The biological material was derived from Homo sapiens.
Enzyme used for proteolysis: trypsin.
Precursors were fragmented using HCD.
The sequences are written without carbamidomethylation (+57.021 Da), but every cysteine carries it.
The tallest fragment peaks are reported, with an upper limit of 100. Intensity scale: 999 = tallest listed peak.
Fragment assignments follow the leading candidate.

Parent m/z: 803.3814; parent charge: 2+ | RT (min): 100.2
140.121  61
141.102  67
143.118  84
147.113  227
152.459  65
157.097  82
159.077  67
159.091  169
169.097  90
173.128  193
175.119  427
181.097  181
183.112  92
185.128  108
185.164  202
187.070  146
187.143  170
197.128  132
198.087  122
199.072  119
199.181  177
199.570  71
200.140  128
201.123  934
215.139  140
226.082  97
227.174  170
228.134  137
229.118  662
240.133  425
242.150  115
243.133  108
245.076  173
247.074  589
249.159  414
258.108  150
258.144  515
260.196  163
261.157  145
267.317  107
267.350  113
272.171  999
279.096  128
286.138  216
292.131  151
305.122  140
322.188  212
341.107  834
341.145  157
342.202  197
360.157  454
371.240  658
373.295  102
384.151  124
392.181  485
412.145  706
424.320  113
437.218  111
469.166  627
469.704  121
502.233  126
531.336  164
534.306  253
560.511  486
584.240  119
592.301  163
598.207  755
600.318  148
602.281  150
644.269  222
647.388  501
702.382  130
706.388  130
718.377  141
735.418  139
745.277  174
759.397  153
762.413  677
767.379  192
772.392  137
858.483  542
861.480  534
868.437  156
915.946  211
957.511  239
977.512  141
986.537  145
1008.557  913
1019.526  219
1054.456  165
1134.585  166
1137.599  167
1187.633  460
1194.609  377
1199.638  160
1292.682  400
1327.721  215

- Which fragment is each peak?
  175.119 y_1, 198.087 a_2, 226.082 b_2, 258.108 int. AGE, 272.171 y_2, 341.107 b_3, 371.240 y_3, 384.151 a_4, 392.181 int. DLY, 412.145 b_4, 469.166 b_5, 534.306 y_4, 598.207 b_6, 647.388 y_5, 745.277 b_7, 762.413 y_6, 861.480 y_7, 1008.557 y_8, 1054.456 b_10-H2O, 1137.599 y_9, 1194.609 y_10

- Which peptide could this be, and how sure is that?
  [Gln->pyro-Glu]-QNDAGEFVDLYVPR (0.99)